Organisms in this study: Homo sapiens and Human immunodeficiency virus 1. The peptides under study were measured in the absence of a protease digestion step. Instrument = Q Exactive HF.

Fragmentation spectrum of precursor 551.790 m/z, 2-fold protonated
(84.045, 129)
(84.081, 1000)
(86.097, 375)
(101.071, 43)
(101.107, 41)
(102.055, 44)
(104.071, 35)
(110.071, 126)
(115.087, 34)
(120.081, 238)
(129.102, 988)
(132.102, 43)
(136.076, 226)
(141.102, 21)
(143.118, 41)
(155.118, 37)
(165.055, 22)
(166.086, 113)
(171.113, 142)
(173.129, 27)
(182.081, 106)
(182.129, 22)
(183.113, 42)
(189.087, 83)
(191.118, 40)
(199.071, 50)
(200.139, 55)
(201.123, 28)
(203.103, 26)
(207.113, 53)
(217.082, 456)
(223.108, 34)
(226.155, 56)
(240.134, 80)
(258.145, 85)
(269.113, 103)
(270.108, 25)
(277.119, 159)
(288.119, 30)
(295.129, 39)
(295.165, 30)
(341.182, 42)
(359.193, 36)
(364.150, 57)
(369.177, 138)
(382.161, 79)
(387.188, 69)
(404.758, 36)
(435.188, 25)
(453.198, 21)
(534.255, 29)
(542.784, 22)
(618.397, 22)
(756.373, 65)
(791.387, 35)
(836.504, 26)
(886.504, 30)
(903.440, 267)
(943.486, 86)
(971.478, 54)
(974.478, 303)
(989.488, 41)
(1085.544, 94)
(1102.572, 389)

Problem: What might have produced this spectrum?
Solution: KAFSRMSYL
P(correct): 0.99
Runners-up: none close

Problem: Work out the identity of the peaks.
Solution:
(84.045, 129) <none>
(84.081, 1000) <K-NH3 immonium>
(86.097, 375) <L/I immonium>
(101.071, 43) <none>
(101.107, 41) <a1>
(102.055, 44) <none>
(104.071, 35) <none>
(110.071, 126) <none>
(115.087, 34) <none>
(120.081, 238) <F immonium>
(129.102, 988) <none>
(132.102, 43) <y1>
(136.076, 226) <Y immonium>
(141.102, 21) <none>
(143.118, 41) <none>
(155.118, 37) <none>
(165.055, 22) <none>
(166.086, 113) <none>
(171.113, 142) <none>
(173.129, 27) <none>
(182.081, 106) <none>
(182.129, 22) <b2-H2O>
(183.113, 42) <b2-NH3>
(189.087, 83) <none>
(191.118, 40) <none>
(199.071, 50) <none>
(200.139, 55) <b2>
(201.123, 28) <none>
(203.103, 26) <none>
(207.113, 53) <none>
(217.082, 456) <none>
(223.108, 34) <none>
(226.155, 56) <none>
(240.134, 80) <none>
(258.145, 85) <none>
(269.113, 103) <none>
(270.108, 25) <none>
(277.119, 159) <none>
(288.119, 30) <none>
(295.129, 39) <none>
(295.165, 30) <y2>
(341.182, 42) <none>
(359.193, 36) <none>
(364.150, 57) <none>
(369.177, 138) <none>
(382.161, 79) <none>
(387.188, 69) <none>
(404.758, 36) <none>
(435.188, 25) <none>
(453.198, 21) <none>
(534.255, 29) <none>
(542.784, 22) <parent-H2O++>
(618.397, 22) <none>
(756.373, 65) <y6>
(791.387, 35) <b7-NH3>
(836.504, 26) <none>
(886.504, 30) <none>
(903.440, 267) <y7>
(943.486, 86) <a8>
(971.478, 54) <b8>
(974.478, 303) <y8>
(989.488, 41) <none>
(1085.544, 94) <none>
(1102.572, 389) <parent>